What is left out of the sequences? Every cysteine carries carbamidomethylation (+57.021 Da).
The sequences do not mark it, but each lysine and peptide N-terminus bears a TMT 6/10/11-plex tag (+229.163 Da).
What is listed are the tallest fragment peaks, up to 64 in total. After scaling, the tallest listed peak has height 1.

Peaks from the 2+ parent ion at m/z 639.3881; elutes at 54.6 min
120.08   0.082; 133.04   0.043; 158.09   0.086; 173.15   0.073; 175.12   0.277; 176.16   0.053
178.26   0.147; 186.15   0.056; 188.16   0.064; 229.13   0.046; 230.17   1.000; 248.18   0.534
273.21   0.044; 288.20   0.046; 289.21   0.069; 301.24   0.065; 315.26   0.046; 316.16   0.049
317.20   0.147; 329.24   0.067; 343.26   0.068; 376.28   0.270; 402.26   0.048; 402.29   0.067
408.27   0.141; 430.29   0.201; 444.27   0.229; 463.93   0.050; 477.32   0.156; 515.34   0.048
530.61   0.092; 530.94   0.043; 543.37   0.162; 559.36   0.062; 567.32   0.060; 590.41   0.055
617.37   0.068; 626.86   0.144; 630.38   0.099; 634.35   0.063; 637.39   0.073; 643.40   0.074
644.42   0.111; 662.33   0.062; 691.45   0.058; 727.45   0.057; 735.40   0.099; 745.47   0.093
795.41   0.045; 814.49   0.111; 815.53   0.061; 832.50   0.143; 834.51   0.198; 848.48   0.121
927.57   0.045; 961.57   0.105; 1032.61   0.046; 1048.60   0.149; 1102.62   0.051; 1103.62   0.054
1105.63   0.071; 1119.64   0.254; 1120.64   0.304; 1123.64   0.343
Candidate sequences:
- SLLTTSLSAR | 99%
Modified residues: only the fixed ones; Chemical formula: C52[13C]4H101N14[15N]O18; Theoretical neutral mass: 1276.7554 Da; Backbone bonds with an ion: 8 of 9; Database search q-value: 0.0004; Precursor neutral mass: 1276.762 Da
Matched peaks: 158.09 y1-NH3, 175.12 y1, 229.13 y2-NH3, 230.17 tag ion, 289.21 a1, 316.16 y3-NH3, 317.20 b1, 402.29 a2, 430.29 b2, 543.37 b3, 630.38 prec-H2O++, 634.35 y6, 644.42 b4, 727.45 b5-H2O, 735.40 y7, 745.47 b5, 814.49 b6-H2O, 832.50 b6, 848.48 y8, 927.57 b7-H2O, 961.57 y9, 1032.61 b8

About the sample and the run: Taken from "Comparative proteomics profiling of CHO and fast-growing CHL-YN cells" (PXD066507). The origin of the sample is Cricetulus griseus. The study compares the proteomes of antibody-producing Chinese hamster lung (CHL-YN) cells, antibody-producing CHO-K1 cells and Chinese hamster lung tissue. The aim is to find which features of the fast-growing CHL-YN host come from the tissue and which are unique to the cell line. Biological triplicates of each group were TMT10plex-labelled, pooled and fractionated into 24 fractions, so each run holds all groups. Sample conditions: tmt channels: CHO-K1-IgG cells, CHL-YN-IgG cells, lung tissue (triplicates); fraction: 24. Digest: trypsin. The instrument in this experiment was Orbitrap Fusion Lumos; ions were fragmented by HCD.